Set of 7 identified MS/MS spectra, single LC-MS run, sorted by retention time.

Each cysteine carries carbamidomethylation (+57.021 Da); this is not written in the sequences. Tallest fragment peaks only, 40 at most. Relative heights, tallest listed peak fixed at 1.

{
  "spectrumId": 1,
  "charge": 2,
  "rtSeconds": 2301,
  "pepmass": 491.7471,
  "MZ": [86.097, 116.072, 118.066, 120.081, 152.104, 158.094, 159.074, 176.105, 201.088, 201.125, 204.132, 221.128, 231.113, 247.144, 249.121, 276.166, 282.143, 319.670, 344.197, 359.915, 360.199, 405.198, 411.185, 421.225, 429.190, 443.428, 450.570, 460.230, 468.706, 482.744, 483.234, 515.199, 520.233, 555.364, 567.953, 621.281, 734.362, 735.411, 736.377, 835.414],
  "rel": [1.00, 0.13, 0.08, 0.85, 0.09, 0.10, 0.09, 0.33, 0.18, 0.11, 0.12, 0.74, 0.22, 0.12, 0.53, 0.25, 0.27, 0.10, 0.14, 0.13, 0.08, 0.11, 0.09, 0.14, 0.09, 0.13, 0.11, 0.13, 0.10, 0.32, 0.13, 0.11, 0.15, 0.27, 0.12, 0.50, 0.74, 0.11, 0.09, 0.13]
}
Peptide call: FTLTDETR
Probability: 99%
PTMs: none; Chemical formula: C42H67N11O16; Precursor neutral mass: 981.480 Da
Annotation: imm. L/I (86.097); imm. F (120.081); y1-NH3 (158.094); a2 (221.128); b2-H2O (231.113); b2 (249.121); y2 (276.166); b3-H2O (344.197); prec-H2O^2+ (482.744); prec-NH3^2+ (483.234); y4 (520.233); y5 (621.281); y6 (734.362); y7 (835.414)

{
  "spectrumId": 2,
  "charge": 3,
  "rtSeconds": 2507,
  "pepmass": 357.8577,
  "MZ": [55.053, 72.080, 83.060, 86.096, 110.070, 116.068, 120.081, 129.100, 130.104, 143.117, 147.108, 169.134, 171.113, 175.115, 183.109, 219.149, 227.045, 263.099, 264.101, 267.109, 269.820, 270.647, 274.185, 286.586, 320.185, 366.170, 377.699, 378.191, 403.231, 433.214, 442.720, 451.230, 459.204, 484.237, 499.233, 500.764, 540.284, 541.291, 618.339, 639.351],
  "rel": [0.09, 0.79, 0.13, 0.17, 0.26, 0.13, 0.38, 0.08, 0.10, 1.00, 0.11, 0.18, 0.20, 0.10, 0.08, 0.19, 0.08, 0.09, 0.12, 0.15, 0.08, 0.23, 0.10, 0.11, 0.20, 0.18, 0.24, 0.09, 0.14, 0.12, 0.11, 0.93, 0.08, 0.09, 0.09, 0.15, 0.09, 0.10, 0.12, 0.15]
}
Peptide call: AVFDVHEVR
Probability: 99%
PTMs: none; Chemical formula: C48H74N14O14; Precursor neutral mass: 1070.551 Da
Annotation: imm. V (72.080); imm. H (110.070); imm. F (120.081); a2 (143.117); b2 (171.113); internal HE (267.109); y4^2+ (270.647); y2 (274.185); y5^2+ (320.185); y6^2+ (377.699); y3 (403.231); b4 (433.214); y7-NH3^2+ (442.720); y7^2+ (451.230); internal FDVH (499.233); y8^2+ (500.764); y4 (540.284); y5 (639.351)

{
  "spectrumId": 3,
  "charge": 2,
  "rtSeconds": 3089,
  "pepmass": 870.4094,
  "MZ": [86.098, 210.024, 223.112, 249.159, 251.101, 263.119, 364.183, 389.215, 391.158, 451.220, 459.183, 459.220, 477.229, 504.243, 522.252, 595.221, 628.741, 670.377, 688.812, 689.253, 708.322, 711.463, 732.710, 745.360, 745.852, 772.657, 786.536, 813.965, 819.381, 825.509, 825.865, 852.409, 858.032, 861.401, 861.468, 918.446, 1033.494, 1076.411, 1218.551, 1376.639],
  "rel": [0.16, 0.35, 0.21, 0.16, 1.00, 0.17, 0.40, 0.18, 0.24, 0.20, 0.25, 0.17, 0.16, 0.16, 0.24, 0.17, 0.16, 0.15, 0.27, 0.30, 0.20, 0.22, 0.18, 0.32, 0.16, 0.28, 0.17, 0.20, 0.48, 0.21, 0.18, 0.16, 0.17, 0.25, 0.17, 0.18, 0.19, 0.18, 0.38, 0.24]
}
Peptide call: SYLSAGENVDESDVVR
Probability: 90%
PTMs: none; Chemical formula: C72H114N20O30; Precursor neutral mass: 1738.804 Da
Annotation: imm. L/I (86.098); a2 (223.112); b2 (251.101); b3 (364.183); b4 (451.220); b5-H2O (504.243); b5 (522.252); y13^2+ (688.812); b7 (708.322); y14^2+ (745.360); y7 (819.381); prec-H2O^2+ (861.401); y8 (918.446); y11 (1218.551); y13 (1376.639)

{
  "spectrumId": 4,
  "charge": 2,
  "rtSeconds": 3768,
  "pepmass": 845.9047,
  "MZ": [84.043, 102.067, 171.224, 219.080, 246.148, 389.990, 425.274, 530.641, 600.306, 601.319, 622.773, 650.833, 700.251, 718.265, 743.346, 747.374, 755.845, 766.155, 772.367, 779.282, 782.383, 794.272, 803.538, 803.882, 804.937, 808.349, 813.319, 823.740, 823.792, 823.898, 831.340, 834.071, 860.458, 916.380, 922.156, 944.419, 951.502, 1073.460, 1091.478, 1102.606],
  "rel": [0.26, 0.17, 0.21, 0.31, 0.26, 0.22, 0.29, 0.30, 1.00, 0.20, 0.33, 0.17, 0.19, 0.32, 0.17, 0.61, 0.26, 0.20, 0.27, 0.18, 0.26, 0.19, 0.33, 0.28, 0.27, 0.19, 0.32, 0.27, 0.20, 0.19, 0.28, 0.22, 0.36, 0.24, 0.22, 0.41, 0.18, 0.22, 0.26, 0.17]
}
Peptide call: EADGSEELLFPQEAR
Probability: 90%
PTMs: none; Chemical formula: C72H111N19O28; Precursor neutral mass: 1689.795 Da
Annotation: imm. E-H2O (84.043); y5 (600.306); y11-H2O^2+ (650.833); b7-H2O (700.251); b7 (718.265); y6 (747.374); y14-H2O^2+ (772.367); b8-H2O (813.319); b8 (831.340); y7 (860.458); b9 (944.419); b10-H2O (1073.460); b10 (1091.478); y9 (1102.606)

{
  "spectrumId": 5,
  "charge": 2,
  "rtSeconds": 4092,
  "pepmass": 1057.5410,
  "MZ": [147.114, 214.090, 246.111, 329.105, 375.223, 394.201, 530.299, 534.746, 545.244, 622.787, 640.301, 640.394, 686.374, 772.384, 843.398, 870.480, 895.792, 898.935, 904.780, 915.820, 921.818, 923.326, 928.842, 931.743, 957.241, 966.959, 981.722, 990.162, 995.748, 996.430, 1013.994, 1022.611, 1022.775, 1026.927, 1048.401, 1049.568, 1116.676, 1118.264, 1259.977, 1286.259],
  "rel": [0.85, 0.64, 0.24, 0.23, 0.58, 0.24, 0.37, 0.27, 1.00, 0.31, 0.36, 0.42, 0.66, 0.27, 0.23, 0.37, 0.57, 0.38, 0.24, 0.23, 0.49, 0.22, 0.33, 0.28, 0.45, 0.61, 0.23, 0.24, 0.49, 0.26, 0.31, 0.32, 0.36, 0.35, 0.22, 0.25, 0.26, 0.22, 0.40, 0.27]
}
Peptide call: CIRDPSVESSIAIPVDEVK
Probability: 90%
PTMs: only the fixed ones; Chemical formula: C90H152N24O32S; Precursor neutral mass: 2113.067 Da
Annotation: y1 (147.114); y3 (375.223); b4 (545.244); y6 (686.374); y8 (870.480)

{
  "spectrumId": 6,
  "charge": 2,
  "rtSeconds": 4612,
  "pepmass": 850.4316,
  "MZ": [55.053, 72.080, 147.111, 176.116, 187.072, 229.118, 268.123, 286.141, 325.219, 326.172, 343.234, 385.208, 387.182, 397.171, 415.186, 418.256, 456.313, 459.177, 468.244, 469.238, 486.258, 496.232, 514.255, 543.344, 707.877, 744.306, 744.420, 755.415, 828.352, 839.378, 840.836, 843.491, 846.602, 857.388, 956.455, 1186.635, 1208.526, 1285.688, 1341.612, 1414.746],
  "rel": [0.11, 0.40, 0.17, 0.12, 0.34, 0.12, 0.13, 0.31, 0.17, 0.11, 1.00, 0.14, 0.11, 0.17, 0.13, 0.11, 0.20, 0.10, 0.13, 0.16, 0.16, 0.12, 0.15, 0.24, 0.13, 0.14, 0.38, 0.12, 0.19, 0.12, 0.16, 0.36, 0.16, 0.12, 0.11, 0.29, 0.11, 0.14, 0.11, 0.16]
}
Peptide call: EGVEVDDIVSNSLPVK
Probability: 90%
PTMs: none; Chemical formula: C73H122N18O28; Precursor neutral mass: 1698.849 Da
Annotation: imm. V (72.080); y1 (147.111); b2 (187.072); internal VE (229.118); b3 (286.141); y3 (343.234); internal GVEV (385.208); b4-H2O (397.171); b4 (415.186); y4 (456.313); a5 (486.258); b5-H2O (496.232); b5 (514.255); y5 (543.344); y13^2+ (707.877); b7 (744.306); y7 (744.420); b8-H2O (839.378); y8 (843.491); b8 (857.388); b9 (956.455); y11 (1186.635); y12 (1285.688); y13 (1414.746)

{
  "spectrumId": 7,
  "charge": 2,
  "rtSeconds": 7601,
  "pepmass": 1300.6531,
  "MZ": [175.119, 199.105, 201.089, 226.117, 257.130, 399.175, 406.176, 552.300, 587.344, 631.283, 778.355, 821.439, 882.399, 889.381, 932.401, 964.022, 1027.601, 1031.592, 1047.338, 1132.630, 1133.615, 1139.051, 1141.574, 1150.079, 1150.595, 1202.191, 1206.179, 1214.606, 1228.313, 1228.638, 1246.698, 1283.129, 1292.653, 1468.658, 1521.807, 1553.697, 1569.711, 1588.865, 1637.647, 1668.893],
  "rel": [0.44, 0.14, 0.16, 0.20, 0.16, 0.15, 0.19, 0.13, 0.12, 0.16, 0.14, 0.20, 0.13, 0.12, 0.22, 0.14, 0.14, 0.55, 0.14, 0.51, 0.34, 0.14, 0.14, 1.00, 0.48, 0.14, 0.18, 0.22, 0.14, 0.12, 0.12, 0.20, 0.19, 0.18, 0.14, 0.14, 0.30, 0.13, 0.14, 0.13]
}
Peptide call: TAEPQYQNFEFLTPIGSIFELR
Probability: 90%
PTMs: none; Chemical formula: C121H178N28O36; Precursor neutral mass: 2599.292 Da
Annotation: y1 (175.119); internal TP (199.105); internal PQ (226.117); internal PQYQN (631.283); y7 (821.439); b8 (932.401); y9 (1031.592); y10 (1132.630); y19-NH3^2+ (1141.574); y19^2+ (1150.079); y20^2+ (1214.606); b12 (1468.658); y13 (1521.807); b13 (1569.711); y14 (1668.893)

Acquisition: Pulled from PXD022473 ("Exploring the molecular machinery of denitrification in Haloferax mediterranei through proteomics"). Sample origin: Haloferax mediterranei ATCC 33500. Recorded for this sample: strain: R-4 (ATCC 33500); material: membrane fraction (detergent micelles); genotype: wild type; treatment: anaerobic with 50 mM nitrate (denitrifying); time: 6 days anaerobic incubation; medium: 20% salt water with 0.5% yeast extract; extract: Triton X-100 solubilised membrane proteins; method: reversed-phase peptide LC, positive ESI QTOF, Auto MS/MS. Protease used: trypsin. Fragmentation by CID.